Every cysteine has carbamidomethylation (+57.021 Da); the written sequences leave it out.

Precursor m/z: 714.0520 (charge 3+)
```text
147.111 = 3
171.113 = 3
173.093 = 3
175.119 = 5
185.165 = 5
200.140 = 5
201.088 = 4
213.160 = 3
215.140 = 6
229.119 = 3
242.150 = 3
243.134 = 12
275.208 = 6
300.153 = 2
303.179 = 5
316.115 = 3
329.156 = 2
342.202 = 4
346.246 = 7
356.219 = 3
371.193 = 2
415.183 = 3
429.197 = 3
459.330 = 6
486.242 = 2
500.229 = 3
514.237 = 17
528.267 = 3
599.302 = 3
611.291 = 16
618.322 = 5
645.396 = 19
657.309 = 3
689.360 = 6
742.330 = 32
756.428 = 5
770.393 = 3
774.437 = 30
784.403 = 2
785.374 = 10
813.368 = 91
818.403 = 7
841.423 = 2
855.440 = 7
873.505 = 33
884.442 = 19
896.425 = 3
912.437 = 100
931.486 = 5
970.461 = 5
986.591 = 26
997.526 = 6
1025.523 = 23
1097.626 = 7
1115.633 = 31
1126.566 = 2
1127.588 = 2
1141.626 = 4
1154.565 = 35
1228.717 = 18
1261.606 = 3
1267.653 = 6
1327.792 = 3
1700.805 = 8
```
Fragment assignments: 147.11 = y1, 171.11 = AV internal, 185.17 = VI-CO internal, 200.14 = AK internal, 213.16 = VI internal, 215.14 = IE-CO internal, 229.12 = VE internal, 243.13 = IE internal, 275.21 = y2, 300.15 = GEI internal, 316.12 = EGE internal, 329.16 = b3, 342.20 = VIE internal, 346.25 = y3, 356.22 = IEL internal, 371.19 = GEIA internal, 415.18 = VEGE internal, 429.20 = EGEI internal, 459.33 = y4, 486.24 = a5, 514.24 = b5, 611.29 = b6, 645.40 = y6, 742.33 = b7, 756.43 = y7-H2O, 774.44 = y7, 785.37 = a8, 813.37 = b8, 841.42 = b16(2+), 873.51 = y8, 884.44 = a9, 912.44 = b9, 986.59 = y9, 997.53 = b19(2+), 1025.52 = b10, 1097.63 = y10-H2O, 1115.63 = y10, 1126.57 = a11, 1154.57 = b11, 1228.72 = y11, 1267.65 = b12, 1327.79 = y12
Peptide: RGDNAPMAVIELVEGEIAKK
Est. probability: 99%
Calculated mass: 2139.1358 Da
Bonds covered: 15 of 19
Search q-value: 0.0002
From protein: Large ribosomal subunit protein bL17 (rplQ, A0ABY3Z470)
Residues: 104-123
Protein's organism: Streptomyces rimosus
Stretches of unproven order: R1-D3, N4-A5, G15-E16

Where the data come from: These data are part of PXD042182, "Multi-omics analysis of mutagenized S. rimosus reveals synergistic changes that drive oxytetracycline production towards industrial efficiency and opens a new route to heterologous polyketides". The material is from Streptomyces rimosus subsp. rimosus. Proteolytic enzyme: trypsin. Spectra from Q Exactive HF. Multiply charged fragments may be listed at their singly charged m/z, since the data were charge-deconvoluted.